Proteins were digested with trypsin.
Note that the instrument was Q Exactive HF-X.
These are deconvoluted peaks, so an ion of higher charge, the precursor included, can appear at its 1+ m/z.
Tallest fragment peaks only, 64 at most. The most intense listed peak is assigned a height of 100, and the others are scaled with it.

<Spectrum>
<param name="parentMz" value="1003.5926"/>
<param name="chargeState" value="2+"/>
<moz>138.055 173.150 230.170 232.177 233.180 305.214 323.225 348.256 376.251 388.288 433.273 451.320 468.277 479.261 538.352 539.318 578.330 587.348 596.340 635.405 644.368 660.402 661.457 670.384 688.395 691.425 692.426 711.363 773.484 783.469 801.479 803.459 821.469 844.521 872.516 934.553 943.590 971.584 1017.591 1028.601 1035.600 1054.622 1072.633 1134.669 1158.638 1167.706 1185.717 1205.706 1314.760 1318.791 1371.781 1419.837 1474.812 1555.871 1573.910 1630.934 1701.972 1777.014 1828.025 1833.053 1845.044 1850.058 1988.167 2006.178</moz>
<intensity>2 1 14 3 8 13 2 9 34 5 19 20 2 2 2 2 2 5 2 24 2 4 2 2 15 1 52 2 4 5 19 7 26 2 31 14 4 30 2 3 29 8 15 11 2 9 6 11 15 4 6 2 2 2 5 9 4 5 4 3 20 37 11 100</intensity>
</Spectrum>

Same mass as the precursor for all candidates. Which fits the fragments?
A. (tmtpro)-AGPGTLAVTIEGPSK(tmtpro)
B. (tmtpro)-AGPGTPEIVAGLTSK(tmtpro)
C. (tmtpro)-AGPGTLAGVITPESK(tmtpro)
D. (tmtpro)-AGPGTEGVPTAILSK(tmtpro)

Result: A, (tmtpro)-AGPGTLAVTIEGPSK(tmtpro). The b and y ion matches total 25 for A, 11 for B, 17 for C and 11 for D.

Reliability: very strong, 99%
Matched peaks: prec at 2006.18 | y4 at 692.43 | b1 at 376.25 | b7 at 872.52 | b8 at 971.58 | y7 at 1035.60 | y5 at 821.47 | y3 at 635.41 | y1 at 451.32 | b6 at 801.48 | b2 at 433.27 | b9 at 1072.63 | b5 at 688.40 | b11 at 1314.76 | y6 at 934.55 | intact tag at 305.21 | y9 at 1205.71 | y8 at 1134.67 | b10-18 at 1167.71 | a1 at 348.26 | y14 at 1630.93 | b9-18 at 1054.62 | y5-18 at 803.46 | b10 at 1185.72 | b12 at 1371.78 | b4 at 587.35 | b6-18 at 783.47 | y13 at 1573.91 | a6 at 773.48 | y10 at 1318.79 | a8 at 943.59 | a5 at 660.40 | b14 at 1555.87 | y7-18 at 1017.59 | b5-18 at 670.38 | internal PGTLAV at 539.32 | a7 at 844.52 | y11 at 1419.84 | y2 at 538.35